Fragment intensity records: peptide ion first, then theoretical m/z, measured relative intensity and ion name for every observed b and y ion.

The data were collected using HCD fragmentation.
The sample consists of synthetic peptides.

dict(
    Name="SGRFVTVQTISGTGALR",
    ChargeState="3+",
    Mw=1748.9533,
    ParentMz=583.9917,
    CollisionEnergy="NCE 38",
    peaks=[(661.363, 1000, "y7+"), (875.473, 330, "b8+"), (648.346, 320, "b6+"), (574.331, 300, "y6+"), (747.415, 280, "b7+"), (175.119, 180, "y1+"), (774.447, 180, "y8+"), (976.521, 110, "b9+"), (547.299, 100, "b5+"), (416.262, 90, "y4+"), (517.309, 70, "y5+"), (301.162, 50, "b3+"), (1003.553, 40, "y10+"), (324.677, 30, "b6++"), (448.230, 30, "b4+"), (288.203, 20, "y2+"), (359.240, 20, "y3+"), (374.211, 20, "b7++")]
)

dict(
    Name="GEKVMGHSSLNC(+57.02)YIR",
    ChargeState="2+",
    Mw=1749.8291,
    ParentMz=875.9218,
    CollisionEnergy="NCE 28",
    peaks=[(1337.609, 1000, "y11+"), (1206.568, 910, "y10+"), (1012.488, 630, "y8+"), (414.235, 610, "b4+"), (782.890, 590, "y13++"), (1149.547, 420, "y9+"), (718.842, 400, "y12++"), (739.356, 400, "b7+"), (545.275, 300, "b5+"), (925.456, 280, "y7+"), (826.388, 210, "b8+"), (175.119, 200, "y1+"), (1436.677, 190, "y12+"), (611.297, 150, "y4+"), (1026.504, 150, "b10+"), (669.308, 130, "y11++"), (602.297, 120, "b6+"), (315.166, 100, "b3+")]
)

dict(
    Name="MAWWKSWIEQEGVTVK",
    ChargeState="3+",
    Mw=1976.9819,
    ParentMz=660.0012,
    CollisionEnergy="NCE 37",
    peaks=[(347.229, 1000, "y3+"), (503.319, 904, "y5+"), (889.463, 771, "y8+"), (632.361, 711, "y6+"), (147.113, 699, "y1+"), (1275.658, 639, "y11+"), (203.085, 530, "b2+"), (389.164, 446, "b3+"), (246.181, 434, "y2+"), (760.420, 398, "y7+"), (1002.547, 374, "y9+"), (446.297, 205, "y4+"), (1188.626, 205, "y10+"), (1403.753, 205, "y12+"), (702.380, 193, "y12++"), (976.450, 133, "b7+"), (575.244, 120, "b4+"), (790.370, 120, "b6+"), (352.173, 72, "b5++")]
)